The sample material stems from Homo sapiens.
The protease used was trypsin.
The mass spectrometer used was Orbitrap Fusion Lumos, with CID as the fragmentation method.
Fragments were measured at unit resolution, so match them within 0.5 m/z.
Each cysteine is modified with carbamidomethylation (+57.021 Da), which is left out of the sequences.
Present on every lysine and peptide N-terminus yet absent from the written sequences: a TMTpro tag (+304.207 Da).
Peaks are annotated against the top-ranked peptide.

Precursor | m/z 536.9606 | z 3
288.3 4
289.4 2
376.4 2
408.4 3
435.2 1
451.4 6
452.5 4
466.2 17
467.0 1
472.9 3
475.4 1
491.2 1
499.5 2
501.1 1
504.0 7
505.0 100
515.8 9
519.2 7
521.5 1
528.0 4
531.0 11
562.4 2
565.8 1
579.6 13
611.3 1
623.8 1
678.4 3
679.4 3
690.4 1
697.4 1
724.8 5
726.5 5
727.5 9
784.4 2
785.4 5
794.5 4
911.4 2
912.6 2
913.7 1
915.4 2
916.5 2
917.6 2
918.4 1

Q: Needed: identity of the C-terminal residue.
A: Lysine, K.

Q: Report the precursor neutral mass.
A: 1607.860 Da, i.e. (m/z − 1.00728) × 3.

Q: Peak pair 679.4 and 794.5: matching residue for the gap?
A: Gap 115.1: aspartate (D), residue mass 115.0.

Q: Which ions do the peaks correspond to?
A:
- 451.4: y1 +K
- 579.6: y2 +Q
- 679.4: b3 +MNE
- 794.5: b4 +D
- 515.8: b6²⁺ +HV
- 562.4: y2-NH3
- 466.2: b5²⁺ or y5²⁺

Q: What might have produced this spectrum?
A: MNEDHVQK (0.98)

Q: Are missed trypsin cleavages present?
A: No missed sites.

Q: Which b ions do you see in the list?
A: b3, b4 and b6.